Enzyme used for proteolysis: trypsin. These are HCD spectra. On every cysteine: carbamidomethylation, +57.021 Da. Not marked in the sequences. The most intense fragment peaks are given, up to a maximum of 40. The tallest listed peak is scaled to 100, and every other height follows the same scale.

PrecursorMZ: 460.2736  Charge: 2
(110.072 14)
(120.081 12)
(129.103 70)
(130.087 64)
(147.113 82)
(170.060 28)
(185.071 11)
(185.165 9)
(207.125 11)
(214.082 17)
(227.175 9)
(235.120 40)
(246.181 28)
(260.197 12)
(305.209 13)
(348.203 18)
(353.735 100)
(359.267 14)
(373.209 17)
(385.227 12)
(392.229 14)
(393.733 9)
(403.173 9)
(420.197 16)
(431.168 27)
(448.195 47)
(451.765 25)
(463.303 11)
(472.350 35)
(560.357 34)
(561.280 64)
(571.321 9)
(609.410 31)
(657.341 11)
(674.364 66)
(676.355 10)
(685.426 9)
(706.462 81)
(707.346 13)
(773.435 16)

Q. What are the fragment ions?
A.
y6++ 353.735
y1 147.113
y6 706.462
y1-H2O 129.103
b6 674.364
y1-NH3 130.087
b5 561.280
b4 448.195
internal-PH 235.120
y4 472.350
internal-PHLLV 560.357
y5 609.410
y2 246.181
b4-NH3 431.168
internal-PHL 348.203
b2 214.082
a4 420.197
b7 773.435
H immonium 110.072
y3 359.267
y5++ 305.209
internal-HLLV 463.303
internal-PH-CO 207.125
b6-NH3 657.341
internal-LL 227.175

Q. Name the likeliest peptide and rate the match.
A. (ac)-GNPHLLVK
Est. probability: 99%